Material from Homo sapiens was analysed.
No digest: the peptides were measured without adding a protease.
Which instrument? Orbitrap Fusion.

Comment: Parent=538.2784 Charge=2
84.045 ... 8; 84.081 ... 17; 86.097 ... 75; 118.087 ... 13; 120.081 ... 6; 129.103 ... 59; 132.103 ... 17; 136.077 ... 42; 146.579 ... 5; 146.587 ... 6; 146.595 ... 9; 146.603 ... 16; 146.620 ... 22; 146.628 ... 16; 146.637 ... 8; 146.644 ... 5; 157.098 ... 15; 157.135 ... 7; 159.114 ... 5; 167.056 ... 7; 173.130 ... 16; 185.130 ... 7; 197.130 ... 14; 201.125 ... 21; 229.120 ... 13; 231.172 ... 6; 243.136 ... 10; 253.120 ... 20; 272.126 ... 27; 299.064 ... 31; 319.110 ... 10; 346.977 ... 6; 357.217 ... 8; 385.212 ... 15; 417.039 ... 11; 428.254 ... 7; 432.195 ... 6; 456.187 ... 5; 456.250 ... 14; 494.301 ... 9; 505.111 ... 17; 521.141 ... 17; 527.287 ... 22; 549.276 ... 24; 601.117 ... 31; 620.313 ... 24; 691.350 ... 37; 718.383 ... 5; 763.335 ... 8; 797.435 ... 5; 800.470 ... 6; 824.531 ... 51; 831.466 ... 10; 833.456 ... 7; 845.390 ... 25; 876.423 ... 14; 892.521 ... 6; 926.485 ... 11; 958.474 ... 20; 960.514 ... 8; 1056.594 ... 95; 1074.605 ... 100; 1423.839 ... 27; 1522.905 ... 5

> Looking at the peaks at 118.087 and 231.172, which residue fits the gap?
With a residue mass of 113.084, leucine or isoleucine (L/I) matches the gap of 113.085.

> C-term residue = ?
Valine (V).

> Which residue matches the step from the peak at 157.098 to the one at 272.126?
The separation is 115.028, consistent with aspartate (D) at residue mass 115.027.

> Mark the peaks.
86.097  immonium L/I
129.103  a2
691.350  y7
272.126  b3
845.390  b9
549.276  y5
620.313  y6
527.287  b6
958.474  b10
385.212  b4
157.098  b2
456.250  b5
118.087  y1
319.110  int GNM(+15.99)
357.217  a4
428.254  a5
231.172  y2
432.195  int GNM(+15.99)L

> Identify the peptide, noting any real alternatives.
GVDIAAGNM(+15.99)LV
ID confidence: 99%

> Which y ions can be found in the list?
y1, y2, y5, y6 and y7.

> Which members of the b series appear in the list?
b2, b3, b4, b5, b6, b9 and b10.

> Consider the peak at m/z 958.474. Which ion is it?
The peak at m/z 958.474 comes from b10, that is, the first 10 residues (GVDIAAGNML), charge 1+.